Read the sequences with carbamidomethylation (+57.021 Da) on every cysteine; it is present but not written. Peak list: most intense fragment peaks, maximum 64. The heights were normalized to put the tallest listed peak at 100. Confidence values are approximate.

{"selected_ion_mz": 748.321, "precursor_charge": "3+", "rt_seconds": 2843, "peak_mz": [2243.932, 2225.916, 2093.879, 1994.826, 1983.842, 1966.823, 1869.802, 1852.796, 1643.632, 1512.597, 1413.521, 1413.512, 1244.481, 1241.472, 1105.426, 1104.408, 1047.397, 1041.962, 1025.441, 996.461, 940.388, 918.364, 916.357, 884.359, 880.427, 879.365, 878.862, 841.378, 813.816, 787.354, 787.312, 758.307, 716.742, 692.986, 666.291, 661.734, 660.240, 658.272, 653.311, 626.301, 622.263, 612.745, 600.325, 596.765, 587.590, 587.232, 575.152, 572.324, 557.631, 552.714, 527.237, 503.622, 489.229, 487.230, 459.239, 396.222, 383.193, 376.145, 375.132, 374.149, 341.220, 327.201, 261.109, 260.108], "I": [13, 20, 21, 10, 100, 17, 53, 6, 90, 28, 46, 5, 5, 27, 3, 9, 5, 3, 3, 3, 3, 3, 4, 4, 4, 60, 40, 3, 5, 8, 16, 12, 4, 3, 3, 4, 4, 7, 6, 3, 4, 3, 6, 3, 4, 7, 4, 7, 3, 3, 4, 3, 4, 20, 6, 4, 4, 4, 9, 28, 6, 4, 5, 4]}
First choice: CVNIIMVGDHGMEEAHCDR
Confidence: confident
Modified residues: only the fixed ones
Calculated mass: 2241.9388 Da
Matched intensity: 75%
Bond coverage: 14 of 18
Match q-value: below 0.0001
Annotation: 260.108 b2 | 327.201 int(VNI) | 341.220 int(NII) | 374.149 b3 | 459.239 a4 | 487.230 b4 | 552.714 y9++ | 572.324 a5 | 587.232 y4 | 600.325 b5 | 658.272 y5 | 787.312 y6 | 813.816 y14-NH3++ | 878.862 y15++ | 879.365 y15++ iso1 | 916.357 y7 | 1041.962 y18++ | 1047.397 y8 | 1104.408 y9 | 1241.472 y10 | 1413.521 y12 | 1512.597 y13 | 1643.632 y14 | 1852.796 y16-NH3 | 1869.802 y16 | 1966.823 y17-NH3 | 1983.842 y17

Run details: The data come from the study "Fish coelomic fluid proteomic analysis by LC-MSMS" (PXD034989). Digestion of the proteins employed trypsin. The peptides were measured on timsTOF Pro.